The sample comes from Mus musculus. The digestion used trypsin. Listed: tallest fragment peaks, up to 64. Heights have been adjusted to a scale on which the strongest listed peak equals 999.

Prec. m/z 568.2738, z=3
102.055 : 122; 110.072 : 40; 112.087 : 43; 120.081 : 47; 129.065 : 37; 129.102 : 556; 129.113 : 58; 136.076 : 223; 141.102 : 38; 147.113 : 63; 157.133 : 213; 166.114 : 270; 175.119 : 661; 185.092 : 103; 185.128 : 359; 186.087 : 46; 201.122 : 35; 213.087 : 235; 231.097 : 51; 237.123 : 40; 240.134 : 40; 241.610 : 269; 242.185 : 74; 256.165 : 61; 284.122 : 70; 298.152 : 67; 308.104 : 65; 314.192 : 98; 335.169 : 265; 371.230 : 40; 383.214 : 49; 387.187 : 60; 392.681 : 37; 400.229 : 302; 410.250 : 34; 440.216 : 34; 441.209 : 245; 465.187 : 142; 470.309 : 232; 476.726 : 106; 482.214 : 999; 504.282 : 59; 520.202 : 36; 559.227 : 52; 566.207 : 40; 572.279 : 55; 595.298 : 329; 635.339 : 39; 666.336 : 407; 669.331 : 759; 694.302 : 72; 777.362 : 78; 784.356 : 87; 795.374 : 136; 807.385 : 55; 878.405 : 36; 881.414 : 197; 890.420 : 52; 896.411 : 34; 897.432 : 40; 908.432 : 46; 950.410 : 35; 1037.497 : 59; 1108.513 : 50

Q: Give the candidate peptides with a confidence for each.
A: IKETYGDTEAIC[+47.9847]RR
Confidence in the match: 85%

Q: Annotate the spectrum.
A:
482.214  y3
175.119  y1
666.336  y5
185.128  internal AI
595.298  y4
166.114  y2++
241.610  y3++
213.087  internal ET-H2O
136.076  imm(Y)
157.133  internal AI-CO
465.187  y3-NH3
795.374  y6
102.055  imm(E)
314.192  y2-NH3
777.362  y6-H2O
242.185  b2
298.152  y4++
308.104  internal C[+47.9847]R
129.113  imm(R)
807.385  b7
890.420  b8-H2O
231.097  internal ET
1108.513  b10
908.432  b8
112.087  imm(R-NH3)
371.230  b3
635.339  b5
878.405  y7-H2O
896.411  y7

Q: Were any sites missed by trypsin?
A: 2, on the C-terminal side of K2 and R13.

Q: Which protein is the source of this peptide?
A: Plasma membrane calcium-transporting ATPase 2 (Atp2b2, Q9R0K7), residues 46 to 59.